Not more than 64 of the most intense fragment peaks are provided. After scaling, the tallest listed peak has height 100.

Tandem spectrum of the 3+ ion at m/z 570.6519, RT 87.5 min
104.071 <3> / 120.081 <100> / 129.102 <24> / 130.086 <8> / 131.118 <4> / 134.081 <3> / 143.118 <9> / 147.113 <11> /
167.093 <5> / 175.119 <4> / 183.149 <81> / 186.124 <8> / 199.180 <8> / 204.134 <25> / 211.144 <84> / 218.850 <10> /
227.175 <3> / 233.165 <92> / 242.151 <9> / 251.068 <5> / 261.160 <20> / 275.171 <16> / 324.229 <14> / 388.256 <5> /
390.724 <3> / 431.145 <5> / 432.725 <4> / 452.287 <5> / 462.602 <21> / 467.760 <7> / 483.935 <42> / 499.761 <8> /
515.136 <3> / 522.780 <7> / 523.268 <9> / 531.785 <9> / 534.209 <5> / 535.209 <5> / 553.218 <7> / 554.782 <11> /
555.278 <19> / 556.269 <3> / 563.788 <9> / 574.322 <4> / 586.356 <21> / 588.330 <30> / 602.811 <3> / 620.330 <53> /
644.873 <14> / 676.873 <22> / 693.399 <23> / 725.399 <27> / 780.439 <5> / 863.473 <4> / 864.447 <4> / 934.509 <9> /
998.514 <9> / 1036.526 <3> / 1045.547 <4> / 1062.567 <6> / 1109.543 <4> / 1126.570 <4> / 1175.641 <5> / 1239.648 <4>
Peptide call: LFPLIQAM(ox)H(cam)PTLAGK [high]
Modified residues: oxidation on M8 and carbamidomethylation on H9
Elemental formula: C79H128N20O20S
Order not shown by the fragments: L1-F2, A7-M8, P10-T11
Peak labels:
* 147.113 = y_1
* 204.134 = y_2
* 275.171 = y_3
* 388.256 = y_4
* 586.356 = y_6
* 780.439 = y_7
* 390.724 = y_7^2
* 998.514 = y_9
* 499.761 = y_9^2
* 1126.570 = y_10
* 563.788 = y_10^2
* 1239.648 = y_11
* 620.330 = y_11^2
* 676.873 = y_12^2
* 725.399 = y_13^2
* 483.935 = y_13^3
* 261.160 = b_2
* 129.102 = y_1-H2O
* 130.086 = y_1-NH3
* 186.124 = y_2-H2O
* 863.473 = y_8-CH4SO
* 934.509 = y_9-CH4SO
* 467.760 = y_9-CH4SO^2
* 1062.567 = y_10-CH4SO
* 1109.543 = y_10-NH3
* 554.782 = y_10-H2O^2
* 555.278 = y_10-NH3^2
* 588.330 = y_11-CH4SO^2
* 644.873 = y_12-CH4SO^2
* 693.399 = y_13-CH4SO^2
* 602.811 = b_10-NH3^2
* 233.165 = a_2
* 183.149 = int(PL-CO)
* 199.180 = int(LI-CO)
* 211.144 = int(PL)
* 227.175 = int(LI)
* 242.151 = int(IQ)
* 324.229 = int(PLI)
* 452.287 = int(PLIQ)
* 120.081 = imm. F

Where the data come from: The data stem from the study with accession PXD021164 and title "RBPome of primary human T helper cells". The sample originates from Homo sapiens. Peptides were produced with trypsin as the protease. Instrument: Q Exactive HF; fragmentation: HCD.